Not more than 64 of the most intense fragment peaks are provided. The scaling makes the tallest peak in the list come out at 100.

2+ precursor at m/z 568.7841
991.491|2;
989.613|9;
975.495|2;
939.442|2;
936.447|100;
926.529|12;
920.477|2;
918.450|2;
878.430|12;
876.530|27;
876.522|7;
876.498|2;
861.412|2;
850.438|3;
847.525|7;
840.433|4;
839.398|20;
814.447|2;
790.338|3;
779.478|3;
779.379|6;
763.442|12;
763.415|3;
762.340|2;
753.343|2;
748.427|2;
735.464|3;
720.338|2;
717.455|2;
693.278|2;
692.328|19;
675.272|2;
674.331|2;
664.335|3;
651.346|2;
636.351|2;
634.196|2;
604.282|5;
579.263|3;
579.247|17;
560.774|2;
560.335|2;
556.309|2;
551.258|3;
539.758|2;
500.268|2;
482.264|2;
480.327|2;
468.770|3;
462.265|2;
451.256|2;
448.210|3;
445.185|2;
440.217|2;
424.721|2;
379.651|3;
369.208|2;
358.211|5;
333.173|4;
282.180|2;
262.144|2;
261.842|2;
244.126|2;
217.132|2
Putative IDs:
- TVPFLMDADK | 0.99
Elemental formula: C51H81N11O16S
Bonds covered: 7 of 9
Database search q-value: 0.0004
From protein: tRNA pseudouridine synthase B (truB, P58063)
Location: 64-73
Organism: Caulobacter vibrioides
Residues the ladder does not order: T1-V2, D9-K10
Assignments: 244.13 y2-18, 262.14 y2, 333.17 y3, 358.21 PFL internal, 448.21 y4, 579.25 y5, 604.28 PFLMD internal, 674.33 y6-18, 692.33 y6, 839.40 y7, 918.45 y8-18, 936.45 y8

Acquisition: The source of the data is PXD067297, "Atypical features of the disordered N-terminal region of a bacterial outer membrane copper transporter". Sample origin: Caulobacter vibrioides NA1000. Experimental condition: strain: NA1000; medium: PYE. Enzymatic digestion was performed using trypsin. Mass spectrometer: timsTOF Pro.